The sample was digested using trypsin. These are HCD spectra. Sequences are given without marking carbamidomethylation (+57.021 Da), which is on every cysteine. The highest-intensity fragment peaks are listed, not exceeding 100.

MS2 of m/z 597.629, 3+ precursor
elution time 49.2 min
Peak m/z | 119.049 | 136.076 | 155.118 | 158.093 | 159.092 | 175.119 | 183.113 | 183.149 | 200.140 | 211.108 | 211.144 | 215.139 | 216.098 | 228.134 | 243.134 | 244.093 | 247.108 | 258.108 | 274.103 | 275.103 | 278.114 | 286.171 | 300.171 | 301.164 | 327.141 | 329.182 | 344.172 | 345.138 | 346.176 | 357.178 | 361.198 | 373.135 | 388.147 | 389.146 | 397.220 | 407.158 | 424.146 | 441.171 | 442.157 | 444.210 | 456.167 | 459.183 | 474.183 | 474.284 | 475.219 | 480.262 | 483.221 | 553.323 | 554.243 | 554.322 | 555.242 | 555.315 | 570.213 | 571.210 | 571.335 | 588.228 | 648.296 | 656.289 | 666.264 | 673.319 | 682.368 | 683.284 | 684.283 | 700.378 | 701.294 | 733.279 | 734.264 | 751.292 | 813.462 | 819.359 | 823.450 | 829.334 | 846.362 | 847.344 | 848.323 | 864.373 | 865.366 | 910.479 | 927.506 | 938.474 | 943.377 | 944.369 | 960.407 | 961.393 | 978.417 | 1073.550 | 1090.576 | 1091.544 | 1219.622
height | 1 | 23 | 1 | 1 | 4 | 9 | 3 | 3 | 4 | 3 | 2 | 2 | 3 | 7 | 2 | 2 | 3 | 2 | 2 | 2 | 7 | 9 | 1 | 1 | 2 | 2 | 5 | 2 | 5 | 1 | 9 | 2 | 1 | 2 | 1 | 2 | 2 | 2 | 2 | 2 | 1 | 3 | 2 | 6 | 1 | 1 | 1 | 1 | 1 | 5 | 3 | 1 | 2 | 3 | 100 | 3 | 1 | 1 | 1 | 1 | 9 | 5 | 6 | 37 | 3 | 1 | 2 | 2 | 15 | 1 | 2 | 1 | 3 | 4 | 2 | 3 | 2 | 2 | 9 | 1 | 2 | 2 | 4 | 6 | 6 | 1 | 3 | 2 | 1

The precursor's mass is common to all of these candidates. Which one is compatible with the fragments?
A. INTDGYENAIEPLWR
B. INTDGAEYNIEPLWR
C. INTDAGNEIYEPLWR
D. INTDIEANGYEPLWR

B fits best. Count of matched b and y ions: 11 for A, 15 for B, 10 for C and 9 for D.

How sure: very high
Assigned peaks: Imm-Y 136.076, y1-NH3 158.093, Imm-W 159.092, y1 175.119, internal-PL-CO 183.149, a2 200.140, b2-NH3 211.108, internal-PL 211.144, internal-IE-CO 215.139, internal-NT 216.098, b2 228.134, internal-IE 243.134, internal-DGA 244.093, internal-GAE 258.108, internal-TDG 274.103, internal-YN 278.114, y4 2+ 286.171, internal-LW 300.171, b3 329.182, y2-NH3 344.172, internal-TDGA 345.138, internal-NIE 357.178, y2 361.198, internal-DGAE 373.135, internal-NTDG 388.147, internal-EYN-H2O 389.146, internal-PLW 397.220, internal-EYN 407.158, b4 444.210, y3 474.284, b5-H2O 483.221, y4-H2O 553.323, b6-NH3 555.242, y4 571.335, y5-H2O 682.368, b7-NH3 684.283, y5 700.378, y6 813.462, b8-H2O 846.362, b8-NH3 847.344, b8 864.373, y7-NH3 910.479, y7 927.506, b9-H2O 960.407, b9-NH3 961.393, b9 978.417, y8-NH3 1073.550, y8 1090.576, y9 1219.622